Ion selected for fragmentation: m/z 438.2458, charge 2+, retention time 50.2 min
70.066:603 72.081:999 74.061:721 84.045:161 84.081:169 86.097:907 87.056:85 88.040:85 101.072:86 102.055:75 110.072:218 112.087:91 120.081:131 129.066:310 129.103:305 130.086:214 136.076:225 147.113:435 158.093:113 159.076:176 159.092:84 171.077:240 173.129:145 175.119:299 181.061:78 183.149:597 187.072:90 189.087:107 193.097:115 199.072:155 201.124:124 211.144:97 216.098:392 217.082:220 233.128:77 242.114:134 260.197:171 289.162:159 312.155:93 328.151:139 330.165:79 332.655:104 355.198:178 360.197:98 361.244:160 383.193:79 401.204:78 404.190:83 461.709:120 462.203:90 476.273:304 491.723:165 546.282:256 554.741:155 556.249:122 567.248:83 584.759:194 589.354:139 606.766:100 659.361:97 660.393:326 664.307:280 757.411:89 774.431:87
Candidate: TNALDTLK
Probability correct: 99%
Modified residues: none | Theoretical neutral mass: 874.4760 Da | Precursor mass error: +1.2 ppm | Explained intensity: 39% | Backbone bonds with an ion: 7 of 7 | Species: Caenorhabditis elegans | Neutral mass: 874.477 Da | Stretches of unproven order: none
Peak annotations: 147.113 (y1); 260.197 (y2); 361.244 (y3); 476.273 (y4); 589.354 (y5); 660.393 (y6); 774.431 (y7); 216.098 (b2); 129.103 (y1-H2O); 130.086 (y1-NH3); 757.411 (y7-NH3); 199.072 (b2-NH3); 383.193 (b4-NH3); 74.061 (a1); 312.155 (internal-LDT-H2O); 330.165 (internal-LDT); 401.204 (internal-ALDT); 84.081 (imm. K-NH3); 86.097 (imm. L/I); 87.056 (imm. N); 88.040 (imm. D)

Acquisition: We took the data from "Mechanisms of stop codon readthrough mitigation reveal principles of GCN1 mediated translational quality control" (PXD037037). Species listed for the study: Caenorhabditis elegans and Homo sapiens. The digesting enzyme was trypsin. Instrument used: Q Exactive HF. Fragmentation used: HCD.